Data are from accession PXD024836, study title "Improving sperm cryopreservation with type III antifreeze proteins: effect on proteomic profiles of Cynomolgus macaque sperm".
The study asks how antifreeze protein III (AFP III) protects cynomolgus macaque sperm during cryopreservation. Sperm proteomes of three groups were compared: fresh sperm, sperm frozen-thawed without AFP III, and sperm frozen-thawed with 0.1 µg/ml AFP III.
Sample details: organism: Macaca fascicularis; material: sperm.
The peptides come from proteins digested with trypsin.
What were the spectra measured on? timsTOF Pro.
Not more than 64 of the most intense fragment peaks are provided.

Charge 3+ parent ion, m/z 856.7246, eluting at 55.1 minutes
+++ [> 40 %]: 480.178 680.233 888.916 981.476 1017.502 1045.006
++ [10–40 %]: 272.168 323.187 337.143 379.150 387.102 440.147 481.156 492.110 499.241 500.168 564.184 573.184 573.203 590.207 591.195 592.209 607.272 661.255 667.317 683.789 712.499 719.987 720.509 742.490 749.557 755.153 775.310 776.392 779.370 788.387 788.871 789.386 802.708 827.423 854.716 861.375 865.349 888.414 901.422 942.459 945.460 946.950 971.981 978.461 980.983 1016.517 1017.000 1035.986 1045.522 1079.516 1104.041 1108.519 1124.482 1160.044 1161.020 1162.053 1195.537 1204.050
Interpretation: YSNDGAALAELEEQ(+0.98)AASADKPNFR [toss-up, 45%]; else YSNDGAALAELEEQAASADKPN(+0.98)FR [long shot, 15%]; else another sequence or form [toss-up, 40%]
Observed mass: 2567.152 Da
Peak identities under the best match: 337.143: a3 | 480.178: b4 | 590.207: b6-18 | 591.195: b6-17 | 661.255: b7-18 | 775.310: b8-17 | 776.392: y6 | 788.871: y14^2 | 888.916: y16^2 | 945.460: y17^2 | 971.981: y18-18^2 | 980.983: y18^2 | 1016.517: y19^2 | 1035.986: y20-18^2 | 1045.006: y20^2